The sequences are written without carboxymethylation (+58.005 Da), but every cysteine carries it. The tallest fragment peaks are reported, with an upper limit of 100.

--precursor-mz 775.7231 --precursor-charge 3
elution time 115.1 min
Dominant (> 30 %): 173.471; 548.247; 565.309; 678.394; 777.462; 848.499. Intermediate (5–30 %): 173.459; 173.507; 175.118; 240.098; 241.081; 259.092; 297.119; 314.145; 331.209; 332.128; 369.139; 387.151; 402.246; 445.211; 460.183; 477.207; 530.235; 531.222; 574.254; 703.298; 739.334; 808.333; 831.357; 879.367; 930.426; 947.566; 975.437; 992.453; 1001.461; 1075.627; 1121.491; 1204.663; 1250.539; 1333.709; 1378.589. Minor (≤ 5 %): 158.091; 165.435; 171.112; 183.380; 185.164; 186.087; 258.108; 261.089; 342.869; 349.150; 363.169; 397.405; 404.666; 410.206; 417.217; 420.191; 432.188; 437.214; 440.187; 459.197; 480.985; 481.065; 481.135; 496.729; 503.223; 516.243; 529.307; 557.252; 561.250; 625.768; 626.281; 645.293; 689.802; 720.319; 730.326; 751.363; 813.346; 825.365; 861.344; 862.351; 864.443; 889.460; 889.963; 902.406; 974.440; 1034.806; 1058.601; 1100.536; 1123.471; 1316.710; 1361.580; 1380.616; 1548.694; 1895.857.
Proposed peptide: QGQYAPM(diox)AIEEQVAVIYAGVR (strong, 90%)
PTMs: dioxidation on M7
Formula: C102H161N27O33S
Theoretical neutral mass: 2324.1471 Da
Precursor error: +0.2 ppm
Share of listed intensity explained: 71%
Marked peaks: y1 at 175.118, y3 at 331.209, y4 at 402.246, y5 at 565.309, y6 at 678.394, y7 at 777.462, y8 at 848.499, y9 at 947.566, y10 at 1075.627, y11 at 1204.663, y12 at 1333.709, y16++ at 889.460, b2 at 186.087, b3 at 314.145, b4 at 477.207, b5 at 548.247, b6 at 645.293, b7 at 808.333, b8 at 879.367, b9 at 992.453, b10 at 1121.491, b11 at 1250.539, b12 at 1378.589, b14 at 1548.694, y10-NH3 at 1058.601, b3-NH3 at 297.119, b4-H2O at 459.197, b4-NH3 at 460.183, b5-H2O at 530.235, b5-NH3 at 531.222, b9-H2O at 974.440, b12-NH3 at 1361.580, a2 at 158.091, internal-VA at 171.112, internal-EQ-H2O at 240.098, internal-EE-H2O at 241.081, internal-EQ at 258.108, internal-EE at 259.092, internal-PM(diox) at 261.089, internal-APM(diox) at 332.128, internal-GQY at 349.150, internal-EEQ-H2O at 369.139, internal-EEQ at 387.151, internal-PM(diox)AI at 445.211, internal-PM(diox)AIE at 574.254, internal-PM(diox)AIEE at 703.298, y16++ isotope at 889.963

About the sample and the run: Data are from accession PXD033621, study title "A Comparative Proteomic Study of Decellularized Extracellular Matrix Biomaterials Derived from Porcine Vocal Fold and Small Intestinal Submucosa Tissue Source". The biological source of the sample is Sus scrofa. Conditions of this sample: material: small intestinal submucosa; treatment: decellularized (commercial). enzyme=trypsin. The mass spectrometer was Orbitrap Fusion.